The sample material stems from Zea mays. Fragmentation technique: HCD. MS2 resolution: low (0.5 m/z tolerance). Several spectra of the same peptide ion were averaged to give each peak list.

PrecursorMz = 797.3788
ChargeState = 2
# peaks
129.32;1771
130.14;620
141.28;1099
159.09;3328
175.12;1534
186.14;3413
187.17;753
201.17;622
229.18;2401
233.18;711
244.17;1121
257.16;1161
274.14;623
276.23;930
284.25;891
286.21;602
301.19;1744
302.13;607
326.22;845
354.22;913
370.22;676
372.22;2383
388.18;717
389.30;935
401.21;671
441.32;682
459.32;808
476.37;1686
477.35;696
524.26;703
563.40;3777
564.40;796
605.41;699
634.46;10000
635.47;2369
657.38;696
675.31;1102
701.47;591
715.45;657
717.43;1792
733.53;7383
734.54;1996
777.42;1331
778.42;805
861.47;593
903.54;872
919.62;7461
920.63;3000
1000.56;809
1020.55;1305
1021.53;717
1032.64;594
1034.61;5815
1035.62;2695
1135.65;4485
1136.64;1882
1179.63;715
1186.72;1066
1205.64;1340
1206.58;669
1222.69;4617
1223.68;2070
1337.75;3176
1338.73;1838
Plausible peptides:
#1 AGGADSTDWVASSLTR, probability 99%
Chemical formula: C66H104N20O26 | Backbone bonds with an ion: 13 of 15 | Residues the ladder does not order: A1-G3
Peak annotations:
159.09,imm. W
175.12,y1
186.14,b3
229.18,a4
257.16,b4
276.23,y2
354.22,b5-H2O
372.22,b5
389.30,y3
441.32,b6-H2O
459.32,b6 or y4-NH3
476.37,y4
477.35,y4 M+1
563.40,y5
564.40,y5 M+1
634.46,y6
635.47,y6 M+1
657.38,b8-H2O
675.31,b8
715.45,y7-H2O
733.53,y7
734.54,y7 M+1
861.47,b9
919.62,y8
920.63,y8 M+1
1034.61,y9
1035.62,y9 M+1
1135.65,y10
1136.64,y10 M+1
1205.64,b13 or y11-NH3
1222.69,y11
1223.68,y11 M+1
1337.75,y12
1338.73,y12 M+1